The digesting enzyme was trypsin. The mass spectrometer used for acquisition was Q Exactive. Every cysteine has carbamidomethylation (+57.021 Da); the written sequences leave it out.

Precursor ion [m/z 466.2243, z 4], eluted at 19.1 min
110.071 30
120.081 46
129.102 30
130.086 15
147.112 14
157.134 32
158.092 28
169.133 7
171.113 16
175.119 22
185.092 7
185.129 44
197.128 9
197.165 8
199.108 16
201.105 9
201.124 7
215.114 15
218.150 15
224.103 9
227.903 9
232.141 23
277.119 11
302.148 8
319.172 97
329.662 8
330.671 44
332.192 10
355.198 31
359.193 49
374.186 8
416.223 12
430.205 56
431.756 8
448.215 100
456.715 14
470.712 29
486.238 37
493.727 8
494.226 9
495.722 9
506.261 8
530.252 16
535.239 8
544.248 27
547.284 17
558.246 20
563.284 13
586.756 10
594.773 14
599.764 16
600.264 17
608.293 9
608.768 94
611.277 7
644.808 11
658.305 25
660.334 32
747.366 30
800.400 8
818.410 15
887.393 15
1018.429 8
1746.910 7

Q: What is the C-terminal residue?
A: Arginine [R].

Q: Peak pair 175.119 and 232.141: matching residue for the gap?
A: Observed 57.022, residue mass 57.021, matched to glycine (G).

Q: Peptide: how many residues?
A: It has 16 residues.

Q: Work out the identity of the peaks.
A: imm H at 110.071; imm F at 120.081; y1-NH3+ at 158.092; a2+ at 171.113; y1+ at 175.119; b2+ at 199.108; y2-NH3+ at 215.114; y2+ at 232.141; internal-FE at 277.119; y3+ at 319.172; y4-H2O+ at 430.205; y4+ at 448.215; b8++ at 470.712; y5-NH3+ at 530.252; b9-H2O++ at 535.239; b9++ at 544.248; y5+ at 547.284; b10-H2O++ at 599.764; b10-H2O++ M+1 at 600.264; b10++ at 608.768; b11++ at 658.305

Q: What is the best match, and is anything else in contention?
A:
#1 TPMKDETHFEVVESGR: very high
Probable co-eluting peptide: LASPGFPDK (2+, m/z 466.25): y1+ at 147.112; b2+ at 185.129; y3+ at 359.193; y4+ at 506.261; y5+ at 563.284; y6+ at 660.334; y7+ at 747.366; y8+ at 818.410